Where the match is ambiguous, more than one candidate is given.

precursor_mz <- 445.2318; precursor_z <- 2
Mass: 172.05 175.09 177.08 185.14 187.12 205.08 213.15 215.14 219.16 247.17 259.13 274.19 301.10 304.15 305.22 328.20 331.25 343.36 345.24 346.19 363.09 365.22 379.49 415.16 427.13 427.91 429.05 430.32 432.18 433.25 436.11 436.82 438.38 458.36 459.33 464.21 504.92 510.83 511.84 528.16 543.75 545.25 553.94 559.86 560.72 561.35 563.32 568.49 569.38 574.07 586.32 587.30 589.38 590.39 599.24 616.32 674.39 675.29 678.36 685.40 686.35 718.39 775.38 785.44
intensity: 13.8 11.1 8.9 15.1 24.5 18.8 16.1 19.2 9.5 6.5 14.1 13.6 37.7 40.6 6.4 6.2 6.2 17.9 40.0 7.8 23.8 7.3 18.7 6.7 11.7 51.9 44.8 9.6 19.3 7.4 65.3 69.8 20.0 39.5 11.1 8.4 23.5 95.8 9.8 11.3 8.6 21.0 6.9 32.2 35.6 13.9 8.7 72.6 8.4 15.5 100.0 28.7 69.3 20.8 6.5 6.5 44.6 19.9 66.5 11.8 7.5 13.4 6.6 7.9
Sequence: NGEMLAVR, 99%
Modified residues: none | Formula: C36H64N12O12S | Explained intensity: 28% | Backbone bonds with an ion: 7 of 7 | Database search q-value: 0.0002 | Stretches of unproven order: none
Interpreted peaks:
* 175.09 = y1
* 274.19 = y2
* 345.24 = y3
* 458.36 = y4
* 589.38 = y5
* 718.39 = y6
* 775.38 = y7
* 172.05 = b2
* 301.10 = b3
* 432.18 = b4
* 545.25 = b5
* 616.32 = b6
* 328.20 = y3-NH3
* 415.16 = b4-NH3
* 528.16 = b5-NH3
* 599.24 = b6-NH3
* 436.11 = prec-H2O(2+)
* 433.25 = b4 13C
* 459.33 = y4 13C
* 590.39 = y5 13C

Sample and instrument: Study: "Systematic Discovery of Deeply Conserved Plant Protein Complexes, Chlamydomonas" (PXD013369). This one is from Chlamydomonas reinhardtii. Experimental condition: run type: fraction series; strain: UTEX 2337 (cell wall-less); material: whole cells; extract: nuclear extract (CelLytic PN kit); method: size exclusion fractionation (BioSep-SEC-s4000), Orbitrap Fusion; fraction: 27. Proteolysis: trypsin. Low-resolution MS/MS; allow 0.5 m/z on fragment masses.